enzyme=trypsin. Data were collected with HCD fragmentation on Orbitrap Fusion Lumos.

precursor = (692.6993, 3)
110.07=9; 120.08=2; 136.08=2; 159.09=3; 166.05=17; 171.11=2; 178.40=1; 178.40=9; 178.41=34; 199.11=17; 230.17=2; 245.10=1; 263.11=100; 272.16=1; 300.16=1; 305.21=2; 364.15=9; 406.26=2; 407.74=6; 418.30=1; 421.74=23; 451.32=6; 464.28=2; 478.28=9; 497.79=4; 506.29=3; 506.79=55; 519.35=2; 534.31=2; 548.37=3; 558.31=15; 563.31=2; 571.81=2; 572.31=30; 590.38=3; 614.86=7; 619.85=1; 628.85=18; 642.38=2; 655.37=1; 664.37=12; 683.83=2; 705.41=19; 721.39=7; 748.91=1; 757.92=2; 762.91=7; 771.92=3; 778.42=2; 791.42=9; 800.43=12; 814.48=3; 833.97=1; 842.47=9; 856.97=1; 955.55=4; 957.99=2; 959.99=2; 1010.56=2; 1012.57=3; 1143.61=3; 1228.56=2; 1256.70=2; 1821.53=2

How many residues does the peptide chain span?
Residue count: 18.

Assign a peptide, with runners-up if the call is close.
- [TMTpro]-TLADHLGMIAGGTGITPM[Oxidation] | 99%

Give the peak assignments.
| m/z | ion |
|---|---|
| 110.07 | immonium H |
| 166.05 | y1 |
| 171.11 | internal LG |
| 199.11 | y2-CH4SO |
| 245.10 | y2-H2O |
| 263.11 | y2 |
| 272.16 | internal TGI |
| 300.16 | y3-CH4SO |
| 305.21 | intact tag |
| 364.15 | y3 |
| 406.26 | b1 |
| 421.74 | b5(2+) |
| 478.28 | b6(2+) |
| 497.79 | b7-H2O(2+) |
| 506.79 | b7(2+) |
| 519.35 | b2 |
| 563.31 | b8-H2O(2+) |
| 572.31 | b8(2+) |
| 590.38 | b3 |
| 619.85 | b9-H2O(2+) |
| 628.85 | b9(2+) |
| 664.37 | b10(2+) |
| 705.41 | b4 |
| 721.39 | b12(2+) |
| 762.91 | b13-H2O(2+) |
| 771.92 | b13(2+) |
| 791.42 | b14-H2O(2+) |
| 800.43 | b14(2+) |
| 814.48 | a5 |
| 842.47 | b5 |
| 856.97 | b15(2+) |
| 955.55 | b6 |
| 1012.57 | b7 |
| 1143.61 | b8 |
| 1256.70 | b9 |

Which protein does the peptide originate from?
NADH-cytochrome b5 reductase 2 (CYB5R2, Q6BCY4), residues 145 to 162.

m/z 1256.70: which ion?
The peak at m/z 1256.70 is assigned to b9, which represents the first 9 residues (TLADHLGMI), charge 1+.

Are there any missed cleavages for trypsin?
No site was missed.